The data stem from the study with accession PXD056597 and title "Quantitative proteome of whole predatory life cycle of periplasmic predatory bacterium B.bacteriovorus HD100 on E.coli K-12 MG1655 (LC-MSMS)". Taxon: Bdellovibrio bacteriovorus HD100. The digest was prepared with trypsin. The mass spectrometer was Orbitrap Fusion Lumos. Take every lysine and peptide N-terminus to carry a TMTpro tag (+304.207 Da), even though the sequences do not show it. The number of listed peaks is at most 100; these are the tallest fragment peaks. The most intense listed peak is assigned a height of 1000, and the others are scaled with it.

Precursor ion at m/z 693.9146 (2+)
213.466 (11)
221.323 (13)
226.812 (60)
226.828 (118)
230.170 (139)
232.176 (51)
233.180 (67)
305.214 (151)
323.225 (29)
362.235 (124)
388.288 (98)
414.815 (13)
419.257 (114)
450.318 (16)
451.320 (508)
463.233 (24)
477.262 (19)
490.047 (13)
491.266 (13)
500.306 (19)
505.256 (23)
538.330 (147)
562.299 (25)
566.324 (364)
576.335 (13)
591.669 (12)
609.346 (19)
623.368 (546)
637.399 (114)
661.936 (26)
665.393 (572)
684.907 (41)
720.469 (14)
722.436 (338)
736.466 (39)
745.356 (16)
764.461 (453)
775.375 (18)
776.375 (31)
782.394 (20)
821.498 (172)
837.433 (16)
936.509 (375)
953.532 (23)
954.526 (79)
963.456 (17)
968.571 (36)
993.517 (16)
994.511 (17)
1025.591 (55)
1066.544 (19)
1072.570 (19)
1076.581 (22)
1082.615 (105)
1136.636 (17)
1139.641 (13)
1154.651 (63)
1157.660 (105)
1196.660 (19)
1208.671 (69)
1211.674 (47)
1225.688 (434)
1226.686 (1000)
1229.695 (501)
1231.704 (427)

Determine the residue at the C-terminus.
K, that is, lysine.

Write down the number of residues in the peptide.
Length: 8 residues.

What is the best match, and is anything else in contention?
GGFVVGDK, confident

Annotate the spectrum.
[(665.393, "b4"), (623.368, "y3"), (451.320, "y1"), (764.461, "b5"), (936.509, "b7"), (566.324, "b3"), (722.436, "y4"), (305.214, "tag ion"), (538.330, "a3"), (362.235, "b1"), (419.257, "b2"), (637.399, "a4"), (1025.591, "y7"), (684.907, "parent-H2O++"), (736.466, "a5"), (968.571, "y6")]

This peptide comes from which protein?
Putative exported protein (Bd3088, Q6MIR2), residues 174 to 181.